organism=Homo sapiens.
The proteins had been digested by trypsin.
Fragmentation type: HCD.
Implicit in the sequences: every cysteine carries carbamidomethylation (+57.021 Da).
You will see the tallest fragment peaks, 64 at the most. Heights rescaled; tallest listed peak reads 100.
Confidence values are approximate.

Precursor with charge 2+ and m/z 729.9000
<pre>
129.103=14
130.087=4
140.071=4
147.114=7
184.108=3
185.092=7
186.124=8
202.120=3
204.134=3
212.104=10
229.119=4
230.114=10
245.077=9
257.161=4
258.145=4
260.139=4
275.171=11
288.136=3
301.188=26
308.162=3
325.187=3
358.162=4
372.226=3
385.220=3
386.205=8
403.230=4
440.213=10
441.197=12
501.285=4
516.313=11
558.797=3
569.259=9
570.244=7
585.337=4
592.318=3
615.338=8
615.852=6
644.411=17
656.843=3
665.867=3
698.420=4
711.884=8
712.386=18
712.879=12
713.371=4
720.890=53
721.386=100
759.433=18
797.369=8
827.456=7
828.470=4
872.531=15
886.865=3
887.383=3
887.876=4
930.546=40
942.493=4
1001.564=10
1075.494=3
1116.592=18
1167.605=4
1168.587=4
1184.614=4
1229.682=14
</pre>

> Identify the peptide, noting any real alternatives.
QTLDELDKLQQK
Posterior probability: 0.99

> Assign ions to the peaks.
y1 (147.114), y2 (275.171), y3 (403.230), y4 (516.313), y5 (644.411), y6 (759.433), y7 (872.531), y8 (1001.564), y8++ (501.285), y9 (1116.592), y9++ (558.797), y10 (1229.682), y10++ (615.338), y11++ (665.867), b2 (230.114), b10 (1184.614), b11++ (656.843), y1-H2O (129.103), y1-NH3 (130.087), y2-H2O (257.161), y2-NH3 (258.145), y3-H2O (385.220), y3-NH3 (386.205), b2-H2O (212.104), b3-H2O (325.187), b4-H2O (440.213), b4-NH3 (441.197), b5-H2O (569.259), b5-NH3 (570.244), b7-H2O (797.369), b10-NH3 (1167.605), a2 (202.120), prec-H2O++ (720.890), prec-NH3++ (721.386), int. LD (229.119), int. DE (245.077), int. LDE (358.162)

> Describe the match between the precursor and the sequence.
m/z (calc) = 729.8936; error = +8.8 ppm.

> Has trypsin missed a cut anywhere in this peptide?
Total missed: 1 (after K8).

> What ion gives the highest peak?
m/z 721.386 is prec-NH3++: the whole peptide after loss of ammonia.